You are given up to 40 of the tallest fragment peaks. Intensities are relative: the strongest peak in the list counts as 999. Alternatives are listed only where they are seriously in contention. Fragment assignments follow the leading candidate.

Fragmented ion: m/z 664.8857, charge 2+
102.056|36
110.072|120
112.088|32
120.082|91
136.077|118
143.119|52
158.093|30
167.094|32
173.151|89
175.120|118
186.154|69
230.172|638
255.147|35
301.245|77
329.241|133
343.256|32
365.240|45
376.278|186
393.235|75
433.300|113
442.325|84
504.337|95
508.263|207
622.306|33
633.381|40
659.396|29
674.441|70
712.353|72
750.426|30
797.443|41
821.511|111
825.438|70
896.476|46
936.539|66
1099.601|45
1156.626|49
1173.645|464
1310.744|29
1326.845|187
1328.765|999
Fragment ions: 376.278 y1+ +K(+229.16), 433.300 y2+ +G, 504.337 y3+ +A, 674.441 y5+ +GL, 821.511 y6+ +F, 936.539 y7+ +D, 393.235 b1+ +(+229.16)-Y, 508.263 b2+ +D, 712.353 b4+ +FG, 825.438 b5+ +L, 896.476 b6+ +A, 365.240 a1+, 797.443 a5+, 1328.765 precursor+, 120.082 imm F, 136.077 imm Y, 230.172 intact tag
Peptide candidates:
1. (+229.16)-YDFGLAGK(+229.16) [0.99]
PTMs: a TMT 6/10/11-plex tag on the N-terminus and a TMT 6/10/11-plex tag on K8; Cleavages seen: 7 of 7; Observed mass: 1327.757 Da

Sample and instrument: Taxon: Cupriavidus necator H16. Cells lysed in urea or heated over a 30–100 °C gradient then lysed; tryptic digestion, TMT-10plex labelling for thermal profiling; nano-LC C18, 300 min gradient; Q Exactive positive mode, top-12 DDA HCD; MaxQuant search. The sample: strain: H16; material: cells. Proteins were digested with trypsin. Spectra were acquired on Q Exactive. These are deconvoluted peaks, so an ion of higher charge, the precursor included, can appear at its 1+ m/z.